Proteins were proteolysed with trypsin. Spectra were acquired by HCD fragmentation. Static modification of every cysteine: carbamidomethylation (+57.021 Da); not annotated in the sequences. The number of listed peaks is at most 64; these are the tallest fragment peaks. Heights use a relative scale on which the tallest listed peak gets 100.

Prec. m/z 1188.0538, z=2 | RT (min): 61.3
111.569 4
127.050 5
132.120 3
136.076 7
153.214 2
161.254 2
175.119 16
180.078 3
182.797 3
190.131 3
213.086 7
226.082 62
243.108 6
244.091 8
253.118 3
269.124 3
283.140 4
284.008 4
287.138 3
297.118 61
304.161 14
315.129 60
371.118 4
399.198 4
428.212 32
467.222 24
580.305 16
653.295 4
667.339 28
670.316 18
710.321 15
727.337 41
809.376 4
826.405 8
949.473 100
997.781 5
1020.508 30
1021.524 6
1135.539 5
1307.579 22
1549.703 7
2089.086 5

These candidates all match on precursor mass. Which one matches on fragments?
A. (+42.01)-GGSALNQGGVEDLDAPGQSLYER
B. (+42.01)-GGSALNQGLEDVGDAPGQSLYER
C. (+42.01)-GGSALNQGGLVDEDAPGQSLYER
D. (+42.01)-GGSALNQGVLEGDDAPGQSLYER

D, namely (+42.01)-GGSALNQGVLEGDDAPGQSLYER.

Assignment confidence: 99%
Fragment assignments: 136.076 is Imm-Y | 175.119 is y1 | 226.082 is b3-H2O | 243.108 is internal NQ | 244.091 is b3 | 283.140 is internal PGQ | 287.138 is y2-NH3 | 297.118 is b4-H2O | 304.161 is y2 | 315.129 is b4 | 399.198 is internal NQGV | 428.212 is b5 | 467.222 is y3 | 580.305 is y4 | 653.295 is b7-NH3 | 667.339 is y5 | 670.316 is b7 | 710.321 is b8-NH3 | 727.337 is b8 | 809.376 is b9-NH3 | 826.405 is b9 | 949.473 is y8 | 1020.508 is y9 | 1135.539 is y10 | 1307.579 is y12 | 1549.703 is y14